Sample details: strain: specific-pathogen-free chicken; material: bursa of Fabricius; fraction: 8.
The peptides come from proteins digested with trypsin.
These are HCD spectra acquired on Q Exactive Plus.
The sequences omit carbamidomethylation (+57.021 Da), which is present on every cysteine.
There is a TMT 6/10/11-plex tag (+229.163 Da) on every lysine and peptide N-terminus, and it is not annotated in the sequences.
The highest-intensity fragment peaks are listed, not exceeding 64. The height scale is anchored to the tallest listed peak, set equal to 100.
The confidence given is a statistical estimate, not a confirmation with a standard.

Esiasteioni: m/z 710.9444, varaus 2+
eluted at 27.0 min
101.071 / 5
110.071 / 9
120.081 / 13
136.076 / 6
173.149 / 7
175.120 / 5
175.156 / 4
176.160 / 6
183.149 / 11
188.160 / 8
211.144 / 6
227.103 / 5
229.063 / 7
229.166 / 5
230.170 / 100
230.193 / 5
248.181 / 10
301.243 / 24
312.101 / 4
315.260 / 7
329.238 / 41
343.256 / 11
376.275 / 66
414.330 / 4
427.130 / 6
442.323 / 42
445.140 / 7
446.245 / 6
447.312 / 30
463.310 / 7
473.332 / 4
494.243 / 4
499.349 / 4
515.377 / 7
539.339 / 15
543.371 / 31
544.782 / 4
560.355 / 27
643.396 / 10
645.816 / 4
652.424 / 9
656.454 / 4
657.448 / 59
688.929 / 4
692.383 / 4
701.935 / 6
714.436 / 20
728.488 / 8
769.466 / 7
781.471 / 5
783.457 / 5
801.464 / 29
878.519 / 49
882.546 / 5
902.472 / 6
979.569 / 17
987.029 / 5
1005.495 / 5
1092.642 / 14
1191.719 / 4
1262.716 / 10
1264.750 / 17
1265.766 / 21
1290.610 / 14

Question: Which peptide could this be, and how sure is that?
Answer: {"VLTPELYK": "99%"}

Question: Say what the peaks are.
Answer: Y immonium 136.076; whole tag 230.170; a1 301.243; b1 329.238; y1 376.275; a2 414.330; b2 442.323; a3 515.377; y2 539.339; b3 543.371; y3 652.424; p-H2O++ 701.935; b5 769.466; y4 781.471; y5 878.519; b6 882.546; y6 979.569; y7 1092.642